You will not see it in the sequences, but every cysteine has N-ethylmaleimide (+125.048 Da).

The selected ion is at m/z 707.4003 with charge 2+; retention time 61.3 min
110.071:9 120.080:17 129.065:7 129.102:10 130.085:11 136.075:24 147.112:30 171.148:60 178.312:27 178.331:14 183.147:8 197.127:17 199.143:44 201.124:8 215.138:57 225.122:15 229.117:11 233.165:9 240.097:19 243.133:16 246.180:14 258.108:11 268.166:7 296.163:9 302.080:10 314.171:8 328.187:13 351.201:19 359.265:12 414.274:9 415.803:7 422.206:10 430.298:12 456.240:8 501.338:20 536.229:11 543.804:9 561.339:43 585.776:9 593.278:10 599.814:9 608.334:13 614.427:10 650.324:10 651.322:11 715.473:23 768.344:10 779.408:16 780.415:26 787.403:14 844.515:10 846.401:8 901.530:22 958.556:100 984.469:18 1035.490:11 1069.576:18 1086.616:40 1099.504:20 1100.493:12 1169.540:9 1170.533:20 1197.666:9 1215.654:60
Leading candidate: VVEQGGETLAALVK [secure, 99%]
Precursor error: -1.0 ppm | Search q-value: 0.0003 | Order taken from the database: none
Fragment matches: y1-H2O = 129.102; y1-NH3 = 130.085; y1 = 147.112; a2 = 171.148; int. TL-H2O = 197.127; b2 = 199.143; int. VE-CO = 201.124; int. TL = 215.138; int. VE = 229.117; int. EQ-H2O = 240.097; y2 = 246.180; int. EQ = 258.108; b3 = 328.187; y3 = 359.265; y4 = 430.298; b4 = 456.240; y5 = 501.338; y11++ = 543.804; y12-NH3++ = 599.814; y12++ = 608.334; y6 = 614.427; y7 = 715.473; y8 = 844.515; y9 = 901.530; y10 = 958.556; y11-NH3 = 1069.576; y11 = 1086.616; y12-H2O = 1197.666; y12 = 1215.654

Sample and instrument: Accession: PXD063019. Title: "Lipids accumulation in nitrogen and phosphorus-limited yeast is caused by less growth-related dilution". Organisms in this study: Yarrowia lipolytica and Rhodotorula toruloides. Digestion protease: trypsin. The experiment used HCD for fragmentation.